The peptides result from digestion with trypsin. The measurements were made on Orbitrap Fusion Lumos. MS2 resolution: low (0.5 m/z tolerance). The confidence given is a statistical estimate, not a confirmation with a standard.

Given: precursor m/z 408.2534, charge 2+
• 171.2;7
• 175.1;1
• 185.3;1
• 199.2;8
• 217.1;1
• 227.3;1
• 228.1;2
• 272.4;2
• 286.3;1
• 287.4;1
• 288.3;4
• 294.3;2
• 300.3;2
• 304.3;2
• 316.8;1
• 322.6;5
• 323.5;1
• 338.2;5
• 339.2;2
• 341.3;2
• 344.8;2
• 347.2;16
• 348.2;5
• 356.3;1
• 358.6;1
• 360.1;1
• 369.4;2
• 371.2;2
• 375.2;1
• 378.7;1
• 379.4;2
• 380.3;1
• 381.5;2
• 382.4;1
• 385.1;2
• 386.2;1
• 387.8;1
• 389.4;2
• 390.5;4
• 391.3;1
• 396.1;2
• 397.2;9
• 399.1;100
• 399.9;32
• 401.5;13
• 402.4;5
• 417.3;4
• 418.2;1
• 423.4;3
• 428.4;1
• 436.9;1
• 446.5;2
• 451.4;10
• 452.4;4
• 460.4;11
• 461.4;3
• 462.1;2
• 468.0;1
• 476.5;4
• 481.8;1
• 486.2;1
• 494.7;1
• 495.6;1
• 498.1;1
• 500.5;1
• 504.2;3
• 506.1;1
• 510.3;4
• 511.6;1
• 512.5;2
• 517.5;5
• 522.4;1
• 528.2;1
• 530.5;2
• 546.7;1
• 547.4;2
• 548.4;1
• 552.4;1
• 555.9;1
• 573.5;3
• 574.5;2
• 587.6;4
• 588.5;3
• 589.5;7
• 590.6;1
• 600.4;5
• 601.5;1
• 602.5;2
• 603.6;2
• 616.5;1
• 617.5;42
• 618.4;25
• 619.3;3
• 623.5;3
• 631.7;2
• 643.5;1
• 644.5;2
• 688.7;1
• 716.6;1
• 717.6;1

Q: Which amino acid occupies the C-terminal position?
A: R, that is, arginine.

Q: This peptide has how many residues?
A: It contains 7 residues.

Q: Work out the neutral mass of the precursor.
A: A neutral mass of 814.492 Da follows from (m/z − 1.00728) × 2.

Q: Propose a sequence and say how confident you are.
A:
1. VVSILER 0.95

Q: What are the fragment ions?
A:
m/z 399.1: parent-18^2+
m/z 617.5: y5
m/z 199.2: b2
m/z 171.2: a2
m/z 600.4: y5-17
m/z 417.3: y3
m/z 623.5: b6-18
m/z 530.5: y4
m/z 418.2: y3 iso1
m/z 601.5: y5-17 iso1

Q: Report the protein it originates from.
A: allantoinase (SELMODRAFT_442187, D8RRF9), residues 60 to 66; the same sequence is also encoded elsewhere (other genes: 7).

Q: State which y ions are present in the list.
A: y3, y4 and y5.

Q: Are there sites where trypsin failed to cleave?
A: No site was missed.

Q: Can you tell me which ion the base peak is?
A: Peak at m/z 399.1, assigned parent-18^2+: the whole peptide after loss of water.